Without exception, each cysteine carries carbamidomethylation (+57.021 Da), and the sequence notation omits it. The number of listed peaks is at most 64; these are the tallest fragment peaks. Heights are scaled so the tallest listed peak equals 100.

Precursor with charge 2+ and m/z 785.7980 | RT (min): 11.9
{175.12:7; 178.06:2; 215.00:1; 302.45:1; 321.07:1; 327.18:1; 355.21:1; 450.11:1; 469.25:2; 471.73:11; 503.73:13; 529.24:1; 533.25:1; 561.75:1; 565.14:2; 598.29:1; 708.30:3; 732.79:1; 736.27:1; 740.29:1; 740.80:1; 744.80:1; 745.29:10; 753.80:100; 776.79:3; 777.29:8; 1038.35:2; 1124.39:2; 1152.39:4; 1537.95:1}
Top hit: CCEDGMRENPM[+15.9949]R (99%)
Calculated monoisotopic mass: 1569.5793 Da | Cleavages seen: 6 of 11 | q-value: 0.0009 | Source protein: Complement C3 (C3, P01024) | Residues whose order the peaks leave open: G5-E8, P10-M11
Marked peaks:
y1	175.12
b2	321.07
y3-CH4SO	355.21
b3	450.11
y4-CH4SO	469.25
y8-CH4SO++	471.73
y8++	503.73
y4	533.25
b4	565.14
y5-CH4SO	598.29
p-CH4SO++	753.80
p-H2O++	776.79
p-NH3++	777.29
b8	1038.35
a9	1124.39
b9	1152.39

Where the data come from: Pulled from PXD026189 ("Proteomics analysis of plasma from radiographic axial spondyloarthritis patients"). Taxonomy: Homo sapiens. Conditions of this sample: material: depleted plasma; treatment: adalimumab; clinical group: axial spondyloarthritis, non-responder. Proteolysis: trypsin. MS/MS acquired on Q Exactive HF.